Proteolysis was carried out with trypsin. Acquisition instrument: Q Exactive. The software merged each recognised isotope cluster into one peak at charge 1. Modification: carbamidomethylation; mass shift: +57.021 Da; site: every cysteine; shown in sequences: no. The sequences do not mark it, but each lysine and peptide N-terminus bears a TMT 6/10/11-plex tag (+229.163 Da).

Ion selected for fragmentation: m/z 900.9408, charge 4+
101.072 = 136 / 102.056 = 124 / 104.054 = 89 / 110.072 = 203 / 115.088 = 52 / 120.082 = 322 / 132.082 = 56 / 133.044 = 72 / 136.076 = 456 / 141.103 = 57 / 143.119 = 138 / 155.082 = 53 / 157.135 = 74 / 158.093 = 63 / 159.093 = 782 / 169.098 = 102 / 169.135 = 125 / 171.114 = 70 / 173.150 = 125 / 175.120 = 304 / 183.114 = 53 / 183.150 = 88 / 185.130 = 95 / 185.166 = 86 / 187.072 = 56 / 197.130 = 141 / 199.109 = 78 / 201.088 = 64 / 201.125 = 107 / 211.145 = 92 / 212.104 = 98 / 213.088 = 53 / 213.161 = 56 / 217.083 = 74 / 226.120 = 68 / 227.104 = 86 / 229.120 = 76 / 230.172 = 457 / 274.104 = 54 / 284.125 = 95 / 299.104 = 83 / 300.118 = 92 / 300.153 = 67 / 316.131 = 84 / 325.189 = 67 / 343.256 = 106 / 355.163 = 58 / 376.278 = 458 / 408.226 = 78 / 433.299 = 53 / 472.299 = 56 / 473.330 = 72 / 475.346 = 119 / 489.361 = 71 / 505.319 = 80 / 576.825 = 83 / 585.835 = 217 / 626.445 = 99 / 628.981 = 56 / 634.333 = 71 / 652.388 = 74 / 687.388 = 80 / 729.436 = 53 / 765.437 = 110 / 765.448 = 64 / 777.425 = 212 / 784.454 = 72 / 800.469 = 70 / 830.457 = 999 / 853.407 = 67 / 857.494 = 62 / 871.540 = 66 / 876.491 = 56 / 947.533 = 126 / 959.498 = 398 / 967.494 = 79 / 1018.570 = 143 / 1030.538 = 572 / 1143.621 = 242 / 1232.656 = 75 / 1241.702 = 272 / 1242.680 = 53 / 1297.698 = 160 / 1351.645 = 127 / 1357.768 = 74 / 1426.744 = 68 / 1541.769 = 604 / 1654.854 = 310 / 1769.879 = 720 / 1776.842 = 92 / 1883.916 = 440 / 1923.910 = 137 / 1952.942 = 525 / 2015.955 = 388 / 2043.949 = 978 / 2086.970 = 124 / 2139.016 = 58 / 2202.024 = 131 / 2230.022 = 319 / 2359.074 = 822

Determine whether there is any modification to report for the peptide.
No, nothing to report.

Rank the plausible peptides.
#1 LETNPERLDEDLDNCWEVLAEPVQTVMR (confidence 99%)

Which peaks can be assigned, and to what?
175.120 [y1 +R], 634.333 [y5], 830.457 [y7 +PV], 959.498 [y8 +E], 1030.538 [y9 +A], 1143.621 [y10 +L], 1242.680 [y11 +V], 343.256 [b1 +L], 472.299 [b2 +E], 687.388 [b4 +TN], 1297.698 [b9], 1426.744 [b10 +E], 1541.769 [b11 +D], 1654.854 [b12 +L], 1769.879 [b13 +D], 1883.916 [b14 +N], 2043.949 [b15 +C], 2230.022 [b16 +W], 2359.074 [b17 +E], 158.093 [y1-NH3], 2015.955 [a15], 2202.024 [a16], 157.135 [int LA-CO], 169.135 [int PV-CO], 183.114 [int TV-H2O], 185.130 [int LA], 185.166 [int VL-CO], 197.130 [int PV], 199.109 [int PE-CO], 201.088 [int AE], 201.125 [int TV], 212.104 [int NP], 213.161 [int VL], 227.104 [int PE], 229.120 [int LD], 316.131 [int WE], 325.189 [int PVQ], 101.072 [immonium Q], 102.056 [immonium E], 104.054 [immonium M], 133.044 [immonium C(cam)], 159.093 [immonium W], 230.172 [whole tag]